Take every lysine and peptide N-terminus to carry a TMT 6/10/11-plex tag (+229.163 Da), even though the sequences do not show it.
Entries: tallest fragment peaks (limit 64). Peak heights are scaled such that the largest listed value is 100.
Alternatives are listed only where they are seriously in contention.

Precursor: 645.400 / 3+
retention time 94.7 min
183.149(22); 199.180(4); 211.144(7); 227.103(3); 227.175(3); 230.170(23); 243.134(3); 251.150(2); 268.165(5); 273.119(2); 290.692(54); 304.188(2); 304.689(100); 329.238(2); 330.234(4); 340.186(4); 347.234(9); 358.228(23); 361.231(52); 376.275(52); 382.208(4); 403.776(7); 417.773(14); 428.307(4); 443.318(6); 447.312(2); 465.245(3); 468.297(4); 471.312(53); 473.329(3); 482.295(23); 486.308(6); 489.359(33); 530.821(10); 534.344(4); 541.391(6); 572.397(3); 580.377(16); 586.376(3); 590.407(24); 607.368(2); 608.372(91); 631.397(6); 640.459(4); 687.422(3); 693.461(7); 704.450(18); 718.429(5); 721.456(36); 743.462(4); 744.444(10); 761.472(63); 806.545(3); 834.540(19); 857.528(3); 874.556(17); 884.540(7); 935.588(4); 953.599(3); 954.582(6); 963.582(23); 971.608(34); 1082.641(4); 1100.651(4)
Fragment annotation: b3++ at 304.689 | b3 at 608.372 | y5 at 761.472 | b2 at 471.312 | y1 at 376.275 | b4++ at 361.231 | b4 at 721.456 | y7 at 971.608 | y2 at 489.359 | y3 at 590.407 | b6++ at 482.295 | b6 at 963.582 | b1 at 358.228 | cleaved tag at 230.170 | internal-PL-CO at 183.149 | b5 at 834.540 | y4 at 704.450 | y6 at 874.556 | a3 at 580.377 | b5++ at 417.773 | b7++ at 530.821 | y5-NH3 at 744.444 | internal-PL at 211.144 | a4 at 693.461 | a2 at 443.318 | y7-NH3 at 954.582 | y7++ at 486.308 | internal-PLG at 268.165 | a6 at 935.588 | y5-H2O at 743.462 | y8 at 1100.651 | internal-PLGN at 382.208 | internal-LL-CO at 199.180 | y8-H2O at 1082.641 | a1 at 330.234 | internal-LEP at 340.186 | y4-NH3 at 687.422 | internal-LL at 227.175 | y3-H2O at 572.397 | internal-EP at 227.103 | y6-NH3 at 857.528 | y7-H2O at 953.599 | a5 at 806.545 | internal-LE at 243.134 | internal-GNT at 273.119 | internal-LH at 251.150 | y9++ at 607.368
Assignment: QLHLLEPLGNTLK
P(correct): 0.99
Share of listed intensity explained: 87%; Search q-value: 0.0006; Organism: Drosophila melanogaster; Measured neutral mass: 1933.178 Da; Residues whose order the peaks leave open: none

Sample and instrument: The sample comes from Drosophila melanogaster. Recorded for this sample: run type: fraction series; strain: w1118; material: thorax (skeletal muscle), male; mixed conditions: age 1 week and 8 weeks; fraction: 7. The peptides result from digestion with trypsin. Peptides were fragmented with HCD and the spectra were recorded on Orbitrap Fusion.